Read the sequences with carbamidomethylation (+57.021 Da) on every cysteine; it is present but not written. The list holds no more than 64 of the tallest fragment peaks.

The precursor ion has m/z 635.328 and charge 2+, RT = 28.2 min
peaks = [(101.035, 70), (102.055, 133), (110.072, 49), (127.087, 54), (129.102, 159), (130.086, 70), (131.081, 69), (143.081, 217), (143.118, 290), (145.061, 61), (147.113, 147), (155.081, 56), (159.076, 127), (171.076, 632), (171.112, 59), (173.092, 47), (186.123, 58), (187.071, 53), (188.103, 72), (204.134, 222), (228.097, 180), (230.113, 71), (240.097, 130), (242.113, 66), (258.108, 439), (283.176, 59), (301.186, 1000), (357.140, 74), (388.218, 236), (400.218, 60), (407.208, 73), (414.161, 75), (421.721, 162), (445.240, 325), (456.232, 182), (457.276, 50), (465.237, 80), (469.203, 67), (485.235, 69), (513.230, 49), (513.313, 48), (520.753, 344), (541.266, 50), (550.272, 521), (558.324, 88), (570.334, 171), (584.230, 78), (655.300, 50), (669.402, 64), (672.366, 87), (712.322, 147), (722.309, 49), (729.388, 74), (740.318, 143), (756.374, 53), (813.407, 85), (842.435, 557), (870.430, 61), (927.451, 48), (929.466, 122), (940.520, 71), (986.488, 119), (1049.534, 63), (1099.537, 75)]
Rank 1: GLP(+15.99)GSP(+15.99)GNIGP(+15.99)AGK
Estimated confidence: likely
Also possible: none
Observed mass: 1268.641 Da
Matched peaks: 147.113 is y1 +K | 204.134 is y2 +G | 388.218 is y4 +P(+15.99)A | 445.240 is y5 +G | 558.324 is y6 +I | 672.366 is y7 +N | 729.388 is y8 +G | 842.435 is y9 +P(+15.99) | 421.721 is y9++ | 929.466 is y10 +S | 465.237 is y10++ | 986.488 is y11 +G | 1099.537 is y12 +P(+15.99) | 550.272 is y12++ | 171.112 is b2 +GL | 541.266 is b6 | 712.322 is b8 +GN | 129.102 is y1-H2O | 130.086 is y1-NH3 | 186.123 is y2-H2O | 456.232 is y10-H2O++ | 485.235 is y11-NH3++ | 143.118 is a2 | 240.097 is internal-P(+15.99)GS-H2O | 242.113 is internal-GP(+15.99)A | 258.108 is internal-P(+15.99)GS

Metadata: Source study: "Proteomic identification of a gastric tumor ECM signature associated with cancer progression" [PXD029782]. Sample species: Homo sapiens. Sample details: material: normal distant gastric mucosa ECM (decellularized); clinical group: gastric adenocarcinoma patient. Digestion of the proteins employed trypsin. Instrument used: Q Exactive. Fragmentation used: HCD.